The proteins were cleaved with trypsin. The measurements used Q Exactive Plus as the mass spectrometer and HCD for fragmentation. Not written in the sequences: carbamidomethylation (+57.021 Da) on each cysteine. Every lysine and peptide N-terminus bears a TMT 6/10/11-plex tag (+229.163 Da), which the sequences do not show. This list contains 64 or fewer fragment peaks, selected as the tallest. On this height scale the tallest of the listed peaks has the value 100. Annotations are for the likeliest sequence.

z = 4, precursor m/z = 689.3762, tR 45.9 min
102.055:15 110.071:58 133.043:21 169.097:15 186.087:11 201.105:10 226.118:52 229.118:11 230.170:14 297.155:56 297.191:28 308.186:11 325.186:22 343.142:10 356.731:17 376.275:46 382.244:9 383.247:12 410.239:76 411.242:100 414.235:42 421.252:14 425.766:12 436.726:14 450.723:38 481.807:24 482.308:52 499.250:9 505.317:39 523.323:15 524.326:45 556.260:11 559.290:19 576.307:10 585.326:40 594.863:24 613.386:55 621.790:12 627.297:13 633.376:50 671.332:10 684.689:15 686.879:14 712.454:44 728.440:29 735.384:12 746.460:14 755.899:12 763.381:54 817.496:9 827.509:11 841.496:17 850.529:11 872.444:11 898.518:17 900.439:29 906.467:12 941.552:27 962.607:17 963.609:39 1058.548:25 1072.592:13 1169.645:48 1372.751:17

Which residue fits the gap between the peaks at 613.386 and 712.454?
A residue mass of 99.068, that of valine (V), matches the observed gap of 99.068.

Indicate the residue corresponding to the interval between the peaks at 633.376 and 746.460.
The residue mass of leucine or isoleucine (L/I) is 113.084, which matches the gap of 113.084.

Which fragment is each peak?
imm. E: 102.055
imm. C(cam): 133.043
internal PAG: 226.118
whole tag: 230.170
y3-H2O++: 308.186
internal PAGV: 325.186
y1: 376.275
y2: 505.317
internal PLSEE: 556.260
b5: 613.386
internal PLSEEA: 627.297
y3: 633.376
y10++: 686.879
b6: 712.454
y4: 746.460
y5: 817.496
b7: 841.496
b8: 898.518
b9: 1058.548
y10: 1372.751

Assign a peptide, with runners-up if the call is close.
GLGGVVEGCPAGVPLSEEAIQEK
Confidence in the match: almost certain, 99%
Next best: -
Another precursor seems to contribute: DVDGFHPMNVGNLVLGR/3 at m/z 690.36, with b3 559.290, y7 728.440, b5 763.381, y8 827.509, b6 900.439, y9 941.552, y10 1072.592, y11 1169.645